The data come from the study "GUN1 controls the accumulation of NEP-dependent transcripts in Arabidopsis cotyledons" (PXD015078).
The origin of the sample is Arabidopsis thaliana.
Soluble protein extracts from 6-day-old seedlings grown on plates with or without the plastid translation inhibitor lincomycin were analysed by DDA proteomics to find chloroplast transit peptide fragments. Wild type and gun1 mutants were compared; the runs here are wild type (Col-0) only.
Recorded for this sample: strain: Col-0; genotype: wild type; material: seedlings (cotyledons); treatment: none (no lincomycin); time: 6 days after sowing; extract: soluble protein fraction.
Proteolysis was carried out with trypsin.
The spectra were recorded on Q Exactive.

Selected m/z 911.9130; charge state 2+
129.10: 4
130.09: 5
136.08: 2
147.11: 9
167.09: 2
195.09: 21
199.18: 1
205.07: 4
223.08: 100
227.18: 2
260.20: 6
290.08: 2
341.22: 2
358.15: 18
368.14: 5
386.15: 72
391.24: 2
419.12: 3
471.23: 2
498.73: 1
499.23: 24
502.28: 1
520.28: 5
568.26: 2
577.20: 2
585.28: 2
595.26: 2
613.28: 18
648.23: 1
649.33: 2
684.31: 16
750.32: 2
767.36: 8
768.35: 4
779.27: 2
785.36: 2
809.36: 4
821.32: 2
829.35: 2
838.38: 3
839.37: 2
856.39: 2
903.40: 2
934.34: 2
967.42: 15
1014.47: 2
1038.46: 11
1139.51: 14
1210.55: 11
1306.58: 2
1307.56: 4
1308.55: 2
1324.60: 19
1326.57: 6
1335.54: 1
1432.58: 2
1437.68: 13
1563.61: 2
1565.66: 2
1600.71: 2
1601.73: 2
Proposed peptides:
1) (+27.99)-GHYLNATAGTC(+57.02)EEMIK, possible, 45%
2) (+27.99)-GHYLNATAGTC(+57.02)EEMLK, possible, 45%
Ions assigned for the first candidate: 129.10: y1-H2O; 130.09: y1-NH3; 136.08: immonium Y; 147.11: y1; 195.09: a2; 205.07: b2-H2O; 223.08: b2; 260.20: y2; 290.08: int. C(+57.02)E; 358.15: a3; 368.14: b3-H2O; 386.15: b3; 391.24: y3; 419.12: int. C(+57.02)EE; 498.73: b10-H2O++; 499.23: b4; 502.28: y4-H2O; 520.28: y4; 585.28: a5; 595.26: b5-H2O; 613.28: b5; 649.33: y5; 684.31: b6; 767.36: b7-H2O; 785.36: b7; 809.36: y6; 838.38: b8-H2O; 839.37: b8-NH3; 856.39: b8; 903.40: p-NH3++; 967.42: y8; 1014.47: b10; 1038.46: y9; 1139.51: y10; 1210.55: y11; 1306.58: y12-H2O; 1307.56: y12-NH3; 1324.60: y12; 1432.58: b13; 1437.68: y13; 1563.61: b14